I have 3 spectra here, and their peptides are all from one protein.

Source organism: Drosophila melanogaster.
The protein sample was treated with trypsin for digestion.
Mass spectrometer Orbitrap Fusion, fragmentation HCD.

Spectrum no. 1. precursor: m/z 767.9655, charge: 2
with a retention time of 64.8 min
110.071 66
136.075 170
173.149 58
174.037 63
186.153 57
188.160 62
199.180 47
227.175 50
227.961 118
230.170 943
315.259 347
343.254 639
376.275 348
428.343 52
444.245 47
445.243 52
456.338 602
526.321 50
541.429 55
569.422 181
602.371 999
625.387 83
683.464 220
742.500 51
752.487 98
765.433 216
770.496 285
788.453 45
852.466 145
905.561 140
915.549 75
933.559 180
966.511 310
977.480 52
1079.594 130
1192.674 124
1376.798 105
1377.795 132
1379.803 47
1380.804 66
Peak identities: 136.075: immonium Y, 199.180: int(LI-CO), 227.175: int(LI), 230.170: intact tag, 315.259: a1, 343.254: b1, 376.275: y1, 428.343: a2, 456.338: b2, 541.429: a3, 569.422: b3, 602.371: y3, 683.464: b4, 742.500: a5, 752.487: b5-H2O, 765.433: y4, 770.496: b5, 852.466: y5, 905.561: a6, 915.549: b6-H2O, 933.559: b6, 966.511: y6, 1079.594: y7, 1192.674: y8
Match: [+229.1629]-ILINSYPEK[+229.1629] (confidence 99%)

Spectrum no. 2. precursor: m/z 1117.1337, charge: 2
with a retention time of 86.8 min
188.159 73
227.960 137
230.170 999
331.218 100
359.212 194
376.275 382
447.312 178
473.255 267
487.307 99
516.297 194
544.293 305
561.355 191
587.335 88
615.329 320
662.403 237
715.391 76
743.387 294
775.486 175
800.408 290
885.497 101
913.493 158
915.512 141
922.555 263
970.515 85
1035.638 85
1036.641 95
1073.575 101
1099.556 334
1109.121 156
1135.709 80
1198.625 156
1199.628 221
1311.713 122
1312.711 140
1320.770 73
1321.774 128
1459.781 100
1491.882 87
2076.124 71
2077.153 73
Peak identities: 230.170: intact tag, 331.218: a1, 359.212: b1, 376.275: y1, 447.312: y2, 473.255: b2, 516.297: a3, 544.293: b3, 561.355: y3, 587.335: a4, 615.329: b4, 662.403: y4, 715.391: a5, 743.387: b5, 775.486: y5, 800.408: b6, 885.497: a7, 913.493: b7, 922.555: y6, 970.515: b8, 1035.638: y7, 1036.641: y7 M+1, 1099.556: b9, 1198.625: b10, 1199.628: b10 M+1, 1311.713: b11, 1312.711: b11 M+1, 1320.770: y10
Match: [+229.1629]-ENAAQGLGEVIFLTNAK[+229.1629] (confidence 99%)

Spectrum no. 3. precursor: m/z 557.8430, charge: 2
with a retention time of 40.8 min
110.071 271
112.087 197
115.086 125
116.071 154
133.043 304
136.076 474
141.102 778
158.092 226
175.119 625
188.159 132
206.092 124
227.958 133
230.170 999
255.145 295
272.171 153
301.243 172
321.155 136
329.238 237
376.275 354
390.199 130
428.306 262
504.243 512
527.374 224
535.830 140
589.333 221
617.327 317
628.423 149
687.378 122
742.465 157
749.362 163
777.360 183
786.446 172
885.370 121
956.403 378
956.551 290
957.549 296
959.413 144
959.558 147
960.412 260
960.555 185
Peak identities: 112.087: immonium R-NH3, 158.092: y1-NH3, 175.119: y1, 230.170: intact tag, 255.145: y2-NH3, 272.171: y2, 301.243: a1, 329.238: b1, 428.306: b2, 527.374: b3, 628.423: b4, 687.378: y6, 742.465: b5, 786.446: y7
Match: [+229.1629]-VVVTNTPR (confidence 99%)

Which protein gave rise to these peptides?
Lethal (3) 80Fj, isoform A (l(3)80Fj, Q7PLL6).